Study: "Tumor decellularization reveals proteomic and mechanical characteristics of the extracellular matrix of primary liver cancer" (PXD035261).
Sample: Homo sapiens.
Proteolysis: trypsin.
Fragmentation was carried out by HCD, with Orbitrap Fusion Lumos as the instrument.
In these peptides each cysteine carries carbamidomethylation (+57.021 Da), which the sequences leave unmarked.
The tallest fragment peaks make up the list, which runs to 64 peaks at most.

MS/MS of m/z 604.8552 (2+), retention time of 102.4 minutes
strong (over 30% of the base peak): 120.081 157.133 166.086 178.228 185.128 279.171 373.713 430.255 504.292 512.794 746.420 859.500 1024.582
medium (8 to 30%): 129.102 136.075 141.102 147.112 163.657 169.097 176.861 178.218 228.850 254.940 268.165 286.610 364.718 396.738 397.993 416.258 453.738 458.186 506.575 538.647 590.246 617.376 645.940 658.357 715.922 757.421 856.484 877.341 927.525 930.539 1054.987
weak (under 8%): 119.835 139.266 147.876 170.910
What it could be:
1. IAPAVVHIELF (0.99)
Modified residues: none
Precursor error: -0.5 ppm
Cleavages seen: 7 of 10
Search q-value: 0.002
Observed mass: 1207.696 Da
Cleavage: one end was not made by the enzyme
Residues the ladder does not order: I1-A2, H7-E9
Marked peaks: 512.794 is y9 2+, 1024.582 is y9, 157.133 is a2, 120.081 is F immonium, 279.171 is y2, 185.128 is b2, 166.086 is y1, 504.292 is internal PAVVH, 927.525 is y8, 617.376 is internal PAVVHI, 856.484 is y7, 169.097 is internal AP, 658.357 is y5, 757.421 is y6, 930.539 is b9, 141.102 is internal AP-CO, 268.165 is internal PAV